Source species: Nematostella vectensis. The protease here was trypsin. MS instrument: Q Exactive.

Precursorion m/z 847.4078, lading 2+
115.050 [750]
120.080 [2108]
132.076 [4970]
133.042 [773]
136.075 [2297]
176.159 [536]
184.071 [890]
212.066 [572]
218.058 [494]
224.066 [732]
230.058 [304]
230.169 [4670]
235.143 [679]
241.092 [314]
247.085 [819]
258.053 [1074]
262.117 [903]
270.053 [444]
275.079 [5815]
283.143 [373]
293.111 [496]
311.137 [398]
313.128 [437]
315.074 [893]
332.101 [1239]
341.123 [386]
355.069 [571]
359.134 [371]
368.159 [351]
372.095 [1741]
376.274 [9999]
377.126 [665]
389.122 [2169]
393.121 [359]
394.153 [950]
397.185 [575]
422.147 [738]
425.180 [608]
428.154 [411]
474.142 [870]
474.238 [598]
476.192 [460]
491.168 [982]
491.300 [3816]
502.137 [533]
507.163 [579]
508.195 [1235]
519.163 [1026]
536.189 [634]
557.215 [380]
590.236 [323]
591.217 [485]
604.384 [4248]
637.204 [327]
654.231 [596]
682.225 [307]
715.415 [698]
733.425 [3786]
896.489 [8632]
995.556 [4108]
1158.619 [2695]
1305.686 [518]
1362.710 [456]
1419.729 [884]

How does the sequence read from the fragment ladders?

The precursor, m/z 847.4078 with charge state 2+, has neutral mass 1692.801 Da.

From a start of water plus a proton (19.018), the y ions read from the C-terminal end:
y1 376.274: +357.256 = K(+229.16)
y2 491.300: +115.026 = D
y3 604.384: +113.084 = L/I
y4 733.425: +129.041 = E
y5 896.489: +163.064 = Y
y6 995.556: +99.067 = V
y7 1158.619: +163.063 = Y
y8 1305.686: +147.067 = F
y9 1362.710: +57.024 = G
y10 1419.729: +57.019 = G
Step from the final y ion to the whole peptide (MH+): 274.08 = possibly C(+57.02) + N

b series, read from the N-terminus, beginning at a proton (1.007):
b2 275.079: +274.072 = possibly C(+57.02) + N
b3 332.101: +57.022 = G
b4 389.122: +57.021 = G
b5 536.189: +147.067 = F

Partial sequence: <gap 274.072>GGFYVYELDK(tmt). Leu and Ile weigh the same, so both are written L.

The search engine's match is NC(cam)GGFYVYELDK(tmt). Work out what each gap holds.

274.072: NC(cam), 274.074 by calculation
Its calculated mass is 1692.802 Da, and the precursor gives 1692.801.

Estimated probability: 0.99
Matched peaks:
- internal GG, 115.050
- imm. F, 120.080
- imm. C(cam), 133.042
- imm. Y, 136.075
- internal C(cam)G, 218.058
- cleaved tag, 230.169
- a2, 247.085
- b2-17, 258.053
- internal GGF, 262.117
- b2, 275.079
- internal FY-28, 283.143
- internal YE, 293.111
- internal FY, 311.137
- b3-17, 315.074
- b3, 332.101
- internal GFY, 368.159
- b4-17, 372.095
- y1, 376.274
- b4, 389.122
- internal C(cam)GGF, 422.147
- internal GGFY, 425.180
- y2, 491.300
- a5, 508.195
- b5-17, 519.163
- b5, 536.189
- y3, 604.384
- b6-17, 682.225
- y4-18, 715.415
- y4, 733.425
- y5, 896.489
- y6, 995.556
- y7, 1158.619
- y8, 1305.686
- y9, 1362.710
- y10, 1419.729